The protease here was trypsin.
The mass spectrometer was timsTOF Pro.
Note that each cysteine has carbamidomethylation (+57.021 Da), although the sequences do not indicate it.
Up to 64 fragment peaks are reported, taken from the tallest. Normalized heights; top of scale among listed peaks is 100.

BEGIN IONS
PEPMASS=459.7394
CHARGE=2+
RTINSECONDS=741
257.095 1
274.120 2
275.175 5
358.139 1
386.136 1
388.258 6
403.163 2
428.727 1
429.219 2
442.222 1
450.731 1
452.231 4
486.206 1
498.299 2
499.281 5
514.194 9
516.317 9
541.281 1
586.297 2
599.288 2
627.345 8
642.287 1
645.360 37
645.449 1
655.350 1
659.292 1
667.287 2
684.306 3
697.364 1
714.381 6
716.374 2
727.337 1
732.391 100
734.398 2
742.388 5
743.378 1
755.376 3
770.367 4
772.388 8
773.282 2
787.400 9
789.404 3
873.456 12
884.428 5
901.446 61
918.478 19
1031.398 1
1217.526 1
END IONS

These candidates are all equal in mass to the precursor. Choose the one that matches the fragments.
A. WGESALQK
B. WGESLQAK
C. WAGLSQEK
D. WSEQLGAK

Answer D: WSEQLGAK. Matching b and y ions: 3 for A, 1 for B, 1 for C and 7 for D.

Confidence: 0.99
Ion assignments: {"275.175": "y3", "388.258": "y4", "516.317": "y5", "645.360": "y6", "732.391": "y7", "274.120": "b2", "403.163": "b3", "627.345": "y6-H2O", "714.381": "y7-H2O", "514.194": "b4-NH3", "684.306": "b6-NH3", "450.731": "parent-H2O²⁺", "918.478": "parent"}